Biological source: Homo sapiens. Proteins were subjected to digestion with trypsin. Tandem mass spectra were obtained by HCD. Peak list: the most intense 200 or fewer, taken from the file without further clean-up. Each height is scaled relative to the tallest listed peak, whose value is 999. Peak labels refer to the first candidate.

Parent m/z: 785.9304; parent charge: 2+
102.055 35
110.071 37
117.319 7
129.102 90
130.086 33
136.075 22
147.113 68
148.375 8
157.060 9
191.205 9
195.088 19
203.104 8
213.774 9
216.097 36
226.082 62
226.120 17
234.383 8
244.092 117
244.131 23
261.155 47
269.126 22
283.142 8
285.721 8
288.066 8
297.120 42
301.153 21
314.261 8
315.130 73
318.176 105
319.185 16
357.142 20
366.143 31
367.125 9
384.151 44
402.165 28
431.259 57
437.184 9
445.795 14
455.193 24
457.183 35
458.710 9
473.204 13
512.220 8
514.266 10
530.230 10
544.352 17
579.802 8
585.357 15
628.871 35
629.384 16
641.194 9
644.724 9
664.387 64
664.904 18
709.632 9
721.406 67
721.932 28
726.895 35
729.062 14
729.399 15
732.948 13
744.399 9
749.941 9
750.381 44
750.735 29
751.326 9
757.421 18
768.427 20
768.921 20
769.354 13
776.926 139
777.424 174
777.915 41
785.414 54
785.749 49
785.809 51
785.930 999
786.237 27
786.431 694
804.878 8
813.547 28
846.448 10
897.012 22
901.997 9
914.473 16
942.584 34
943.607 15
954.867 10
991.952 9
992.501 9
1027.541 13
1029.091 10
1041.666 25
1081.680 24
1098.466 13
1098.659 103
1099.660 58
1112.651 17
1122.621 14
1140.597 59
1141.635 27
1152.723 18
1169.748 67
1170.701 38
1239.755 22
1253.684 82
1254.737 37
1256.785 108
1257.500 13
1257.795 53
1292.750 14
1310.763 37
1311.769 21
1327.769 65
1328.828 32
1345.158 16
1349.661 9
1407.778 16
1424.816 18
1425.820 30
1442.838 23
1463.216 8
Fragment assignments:
* 147.113 = y1 +K
* 261.155 = y2 +N
* 318.176 = y3 +G
* 431.259 = y4 +L
* 544.352 = y5 +L
* 942.584 = y8 +ERL
* 1098.659 = y10 +GV
* 585.357 = y11^2 +A
* 628.871 = y12^2 +S
* 1327.769 = y13 +A
* 664.387 = y13^2
* 721.406 = y14^2 +N
* 244.092 = b2 +EN
* 315.130 = b3 +A
* 402.165 = b4 +S
* 473.204 = b5 +A
* 530.230 = b6 +G
* 514.266 = b10^2
* 1140.597 = b11 +L
* 1253.684 = b12 +L
* 129.102 = y1-H2O
* 130.086 = y1-NH3
* 244.131 = y2-NH3
* 301.153 = y3-NH3
* 1310.763 = y13-NH3
* 226.082 = b2-H2O
* 297.120 = b3-H2O
* 384.151 = b4-H2O
* 455.193 = b5-H2O
* 512.220 = b6-H2O
* 102.055 = a1
* 216.097 = a2
* 776.926 = parent-H2O^2
* 777.424 = parent-NH3^2
* 785.930 = parent^2
* 786.431 = parent^2 isotope
* 1099.660 = y10 isotope
* 1311.769 = y13-NH3 isotope
Best match: ENASAGVERLLLGNK (99%)
PTMs: none
Theoretical neutral mass: 1569.8475 Da
Precursor mass error: -0.8 ppm
Cleavages seen: 12 of 14
Protein match: Ras-related protein Rab-13 (RAB13, P51153)
Position in protein: 108-122
Species: Homo sapiens
Observed mass: 1569.846 Da